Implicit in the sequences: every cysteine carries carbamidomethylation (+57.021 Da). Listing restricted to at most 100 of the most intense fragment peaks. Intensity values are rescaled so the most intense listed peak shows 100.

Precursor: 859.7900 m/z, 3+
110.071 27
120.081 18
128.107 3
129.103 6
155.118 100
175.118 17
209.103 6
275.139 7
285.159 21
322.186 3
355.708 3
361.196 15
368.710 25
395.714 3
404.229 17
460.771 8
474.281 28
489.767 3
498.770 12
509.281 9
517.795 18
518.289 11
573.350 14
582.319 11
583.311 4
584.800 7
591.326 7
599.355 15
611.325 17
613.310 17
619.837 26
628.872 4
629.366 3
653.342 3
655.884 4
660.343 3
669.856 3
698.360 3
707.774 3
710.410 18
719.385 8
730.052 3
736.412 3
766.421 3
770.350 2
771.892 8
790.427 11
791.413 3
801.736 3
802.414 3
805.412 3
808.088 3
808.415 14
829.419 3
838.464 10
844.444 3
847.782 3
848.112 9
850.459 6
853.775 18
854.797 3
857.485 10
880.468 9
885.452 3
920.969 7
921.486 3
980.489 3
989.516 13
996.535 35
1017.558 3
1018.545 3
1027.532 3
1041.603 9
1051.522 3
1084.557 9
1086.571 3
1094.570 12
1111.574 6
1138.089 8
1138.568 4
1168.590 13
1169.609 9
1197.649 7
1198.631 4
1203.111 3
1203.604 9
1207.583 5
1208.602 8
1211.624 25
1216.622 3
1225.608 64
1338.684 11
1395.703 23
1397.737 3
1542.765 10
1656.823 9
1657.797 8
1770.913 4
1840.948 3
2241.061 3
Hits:
#1 (ac)-LFSPLHALNFGIGGDGTQHVLWR - fairly high
Modified residues: acetylation on the N-terminus | Elemental formula: C120H177N33O31 | Protein match: Platelet-activating factor acetylhydrolase IB subunit alpha1 (PAFAH1B3, Q15102) | Protein's organism: Homo sapiens
Ions assigned: 175.118 -> y1 | 361.196 -> y2 | 474.281 -> y3 | 573.350 -> y4 | 710.410 -> y5 | 355.708 -> y5²⁺ | 838.464 -> y6 | 996.535 -> y8 | 498.770 -> y8²⁺ | 1111.574 -> y9 | 1168.590 -> y10 | 584.800 -> y10²⁺ | 1225.608 -> y11 | 613.310 -> y11²⁺ | 1338.684 -> y12 | 669.856 -> y12²⁺ | 1395.703 -> y13 | 698.360 -> y13²⁺ | 1542.765 -> y14 | 771.892 -> y14²⁺ | 1656.823 -> y15 | 885.452 -> y16²⁺ | 1840.948 -> y17 | 920.969 -> y17²⁺ | 989.516 -> y18²⁺ | 1094.570 -> y20²⁺ | 730.052 -> y20³⁺ | 1138.089 -> y21²⁺ | 1211.624 -> y22²⁺ | 808.088 -> y22³⁺ | 518.289 -> b9²⁺ | 791.413 -> b15²⁺ | 489.767 -> y8-H2O²⁺ | 1207.583 -> y11-H2O | 1208.602 -> y11-NH3 | 980.489 -> y18-H2O²⁺ | 1203.111 -> y22-NH3²⁺ | 285.159 -> b2-H2O | 582.319 -> b5-H2O | 719.385 -> b6-H2O | 790.427 -> b7-H2O | 395.714 -> b7-H2O²⁺ | 1017.558 -> b9-H2O | 1018.545 -> b9-NH3 | 509.281 -> b9-H2O²⁺ | 583.311 -> b10-NH3²⁺ | 611.325 -> b11-H2O²⁺ | 128.107 -> a1 | 853.775 -> precursor-H2O³⁺ | 209.103 -> int(HA) | 322.186 -> int(LHA) | 110.071 -> H immonium | 120.081 -> F immonium | 1203.604 -> y22-NH3²⁺ 13C

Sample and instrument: Species of origin: Homo sapiens. The method of fragmentation was HCD.